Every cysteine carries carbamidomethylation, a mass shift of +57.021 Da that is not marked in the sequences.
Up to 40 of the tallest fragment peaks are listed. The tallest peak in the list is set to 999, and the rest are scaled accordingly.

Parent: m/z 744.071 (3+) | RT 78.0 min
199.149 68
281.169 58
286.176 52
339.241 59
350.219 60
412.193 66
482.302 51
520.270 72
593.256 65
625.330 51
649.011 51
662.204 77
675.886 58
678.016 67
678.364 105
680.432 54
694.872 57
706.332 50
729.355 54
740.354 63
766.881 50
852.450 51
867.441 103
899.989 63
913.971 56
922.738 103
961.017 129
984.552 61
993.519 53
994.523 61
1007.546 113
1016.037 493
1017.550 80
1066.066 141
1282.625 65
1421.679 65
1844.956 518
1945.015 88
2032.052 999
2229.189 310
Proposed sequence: VVSVLTVLHQ(+0.98)DWLN(+0.98)GKEYK
Chance of being right: 20%
Could also be: VVSVLTVLHQDWLN(+0.98)GKEYK via the M+1 peak (prob. 10%); none of these (prob. 70%)
The 1 Da shift has two readings: isotope or deamidation.
Measured neutral mass: 2229.191 Da
Labelled peaks (top candidate): 2032.05 -> y17, 1066.07 -> y18²⁺, 961.02 -> b17²⁺, 1945.02 -> y16, 199.15 -> b2, 350.22 -> internal-VLH, 680.43 -> b7-H2O, 286.18 -> b3, 649.01 -> y16³⁺, 852.45 -> y7, 766.88 -> y12²⁺

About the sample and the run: Proteins were subjected to digestion with trypsin. Instrument | Q Exactive.